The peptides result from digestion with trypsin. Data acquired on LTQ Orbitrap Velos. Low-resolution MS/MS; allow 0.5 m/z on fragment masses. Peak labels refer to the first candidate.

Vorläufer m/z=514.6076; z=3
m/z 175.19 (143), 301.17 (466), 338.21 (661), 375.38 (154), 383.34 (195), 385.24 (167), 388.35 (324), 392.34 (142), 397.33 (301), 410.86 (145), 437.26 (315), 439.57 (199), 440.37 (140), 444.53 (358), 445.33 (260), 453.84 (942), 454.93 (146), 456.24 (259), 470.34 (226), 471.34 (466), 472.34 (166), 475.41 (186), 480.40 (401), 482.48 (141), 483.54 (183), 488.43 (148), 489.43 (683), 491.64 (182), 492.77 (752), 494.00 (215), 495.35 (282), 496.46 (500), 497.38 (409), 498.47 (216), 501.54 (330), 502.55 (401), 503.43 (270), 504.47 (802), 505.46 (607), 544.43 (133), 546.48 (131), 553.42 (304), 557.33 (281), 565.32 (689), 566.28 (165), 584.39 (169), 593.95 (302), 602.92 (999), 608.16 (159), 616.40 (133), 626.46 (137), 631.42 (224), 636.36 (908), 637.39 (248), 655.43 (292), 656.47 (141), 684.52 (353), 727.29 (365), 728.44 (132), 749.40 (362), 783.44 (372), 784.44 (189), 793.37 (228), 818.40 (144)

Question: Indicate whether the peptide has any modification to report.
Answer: No, none.

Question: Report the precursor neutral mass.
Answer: By the relation M = (m/z − 1.00728) × 3, M is 1540.801 Da.

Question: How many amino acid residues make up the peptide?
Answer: 15 residues in total.

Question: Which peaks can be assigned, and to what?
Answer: 175.19 = y1 +R; 338.21 = y2 +Y; 437.26 = y3 +V; 565.32 = y4 +Q; 636.36 = y5 +A; 749.40 = y6 +L; 375.38 = y6(2+); 410.86 = y7(2+) +A; 793.37 = b9; 397.33 = b9(2+); 453.84 = b10(2+) +L; 489.43 = b11(2+) +A; 553.42 = b12(2+) +Q; 602.92 = b13(2+) +V; 684.52 = b14(2+) +Y; 544.43 = b12-H2O(2+); 566.28 = y4 13C; 637.39 = y5 13C

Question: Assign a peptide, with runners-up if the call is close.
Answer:
1. GHNALGATALAQVYR (confidence 0.99)

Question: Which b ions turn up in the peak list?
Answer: b9, b10, b11, b12, b13 and b14.

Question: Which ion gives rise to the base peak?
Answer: At m/z 602.92 the ion is b13(2+), which denotes the first 13 residues (GHNALGATALAQV), charge 2+.